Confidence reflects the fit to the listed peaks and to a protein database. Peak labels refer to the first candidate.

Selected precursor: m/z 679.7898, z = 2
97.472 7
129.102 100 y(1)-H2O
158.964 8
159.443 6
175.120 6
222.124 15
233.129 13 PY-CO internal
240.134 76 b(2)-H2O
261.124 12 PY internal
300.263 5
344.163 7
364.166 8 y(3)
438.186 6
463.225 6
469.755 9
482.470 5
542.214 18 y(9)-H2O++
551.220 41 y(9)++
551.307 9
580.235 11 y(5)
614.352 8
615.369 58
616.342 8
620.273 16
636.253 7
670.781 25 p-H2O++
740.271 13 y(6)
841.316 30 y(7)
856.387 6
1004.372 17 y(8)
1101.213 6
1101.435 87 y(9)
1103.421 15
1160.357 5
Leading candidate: EKPYTC[Carbamidomethyl]SEC[Carbamidomethyl]GK
Reliability: firm, 99%
Theoretical neutral mass: 1357.5642 Da
Backbone bonds with an ion: 6 of 10
Measured neutral mass: 1357.565 Da

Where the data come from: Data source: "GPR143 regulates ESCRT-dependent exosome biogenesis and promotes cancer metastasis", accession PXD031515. Sampled organism(s): Homo sapiens. The measurements were made on Q Exactive.